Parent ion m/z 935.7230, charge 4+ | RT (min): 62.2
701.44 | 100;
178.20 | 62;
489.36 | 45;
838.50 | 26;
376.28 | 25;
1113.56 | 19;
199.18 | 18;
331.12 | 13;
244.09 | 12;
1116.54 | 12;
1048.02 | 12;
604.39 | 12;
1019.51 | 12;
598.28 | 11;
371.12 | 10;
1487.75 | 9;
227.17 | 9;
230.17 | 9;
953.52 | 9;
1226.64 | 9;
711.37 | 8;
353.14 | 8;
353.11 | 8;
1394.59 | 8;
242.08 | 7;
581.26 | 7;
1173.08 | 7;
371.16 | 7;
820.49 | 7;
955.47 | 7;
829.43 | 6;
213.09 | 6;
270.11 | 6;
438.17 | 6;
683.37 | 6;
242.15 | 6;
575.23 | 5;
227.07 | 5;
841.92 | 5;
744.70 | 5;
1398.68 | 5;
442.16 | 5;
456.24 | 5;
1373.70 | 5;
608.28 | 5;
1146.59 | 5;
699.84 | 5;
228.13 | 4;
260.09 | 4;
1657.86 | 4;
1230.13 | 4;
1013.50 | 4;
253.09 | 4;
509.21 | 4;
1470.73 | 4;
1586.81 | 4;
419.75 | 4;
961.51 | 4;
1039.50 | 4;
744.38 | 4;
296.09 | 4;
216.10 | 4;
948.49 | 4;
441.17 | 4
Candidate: LLQDSGAPDGTLNIIHGQHDAVNFIC(+57.02)DHPDIK(+229.16) (99%)
Molecular formula: C160[13C]4H256N45[15N]O52S
Calculated monoisotopic mass: 3738.8627 Da
Precursor mass error: +0.1 ppm
Matched intensity: 70%
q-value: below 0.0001
Protein: Methylmalonate-semialdehyde/malonate-semialdehyde dehydrogenase [acylating], mitochondrial (Aldh6a1, Q9EQ20)
Residues: 224-255
Residues whose order the peaks leave open: Q3-D9, G10-I14, G17-Q18, H19-D20
Fragment matches: 199.18 is a2, 213.09 is internal PD, 216.10 is internal SGA, 227.17 is b2, 228.13 is internal LN, 230.17 is whole tag, 242.08 is internal DSG-H2O, 242.15 is internal LQ, 244.09 is internal QD, 253.09 is internal HD, 260.09 is internal DSG, 270.11 is internal PDG, 331.12 is internal QDS, 371.16 is internal PDGT, 376.28 is y1, 419.75 is y5²⁺, 438.17 is internal GQHD, 489.36 is y2, 598.28 is internal PDGTLN, 604.39 is y3, 701.44 is y4, 744.38 is y10²⁺, 744.70 is y17³⁺, 820.49 is y5-H2O, 829.43 is y12²⁺, 838.50 is y5, 948.49 is y23³⁺, 953.52 is y6, 955.47 is y14²⁺, 1039.50 is y16-NH3²⁺, 1048.02 is y16²⁺, 1113.56 is y7, 1116.54 is y17²⁺, 1173.08 is y18²⁺, 1226.64 is y8, 1373.70 is y9, 1470.73 is y10-NH3, 1487.75 is y10, 1586.81 is y11, 1657.86 is y12

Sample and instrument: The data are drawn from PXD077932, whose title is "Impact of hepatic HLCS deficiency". The sample under study is from Mus musculus. Conditions of this sample: run type: fraction series; material: liver; genotype: Hlcs floxed; time: 24 h fasted; tmt mix: eGFP-injected control and iCre-injected Hlcs liver knockout; fraction: 14. enzyme=trypsin. Fragmentation: HCD; instrument: Orbitrap Fusion Lumos.